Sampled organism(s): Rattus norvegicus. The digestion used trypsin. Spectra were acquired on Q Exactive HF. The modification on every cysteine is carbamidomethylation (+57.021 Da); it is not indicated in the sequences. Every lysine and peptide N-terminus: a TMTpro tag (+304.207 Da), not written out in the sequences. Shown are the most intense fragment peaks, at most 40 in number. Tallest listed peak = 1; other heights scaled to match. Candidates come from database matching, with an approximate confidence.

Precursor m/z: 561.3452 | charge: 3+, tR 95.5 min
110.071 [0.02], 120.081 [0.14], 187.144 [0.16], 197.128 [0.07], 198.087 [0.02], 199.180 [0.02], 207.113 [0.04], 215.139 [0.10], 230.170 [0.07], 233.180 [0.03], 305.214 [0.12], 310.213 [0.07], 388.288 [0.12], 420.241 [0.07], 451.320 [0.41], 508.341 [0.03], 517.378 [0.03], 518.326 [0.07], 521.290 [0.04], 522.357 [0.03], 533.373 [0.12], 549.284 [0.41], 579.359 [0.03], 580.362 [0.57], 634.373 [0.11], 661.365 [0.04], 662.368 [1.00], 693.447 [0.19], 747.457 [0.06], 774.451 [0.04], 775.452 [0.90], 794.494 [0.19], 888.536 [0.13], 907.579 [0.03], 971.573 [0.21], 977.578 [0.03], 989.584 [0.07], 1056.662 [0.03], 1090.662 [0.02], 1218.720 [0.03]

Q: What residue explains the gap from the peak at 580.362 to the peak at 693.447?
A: The gap comes to 113.085. The residue that fits is leucine or isoleucine (L/I), residue mass 113.084.

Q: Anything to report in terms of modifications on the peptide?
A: Modifications to report: none.

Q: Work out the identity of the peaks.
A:
y(1) +K: 451.320
y(2) +E: 580.362
y(3) +L: 693.447
y(4) +T: 794.494
y(5) +L: 907.579
b(1) +D: 420.241
b(2) +E: 549.284
b(3) +I: 662.368
b(4) +L: 775.452
b(5) +L: 888.536
b(6) +T: 989.584
b(6)-H2O: 971.573
a(2): 521.290
a(3): 634.373
a(4): 747.457
int(LT-CO): 187.144
int(LT-H2O): 197.128
int(LT): 215.139
whole tag: 305.214

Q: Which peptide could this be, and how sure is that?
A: DEILLTLEK 99%

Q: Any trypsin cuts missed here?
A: The peptide contains none.

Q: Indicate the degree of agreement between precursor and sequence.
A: The deviation from the calculated m/z of 561.3459 is -1.3 ppm.

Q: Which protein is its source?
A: Mitochondrial-processing peptidase subunit alpha (Pmpca, P20069), residues 126 to 134.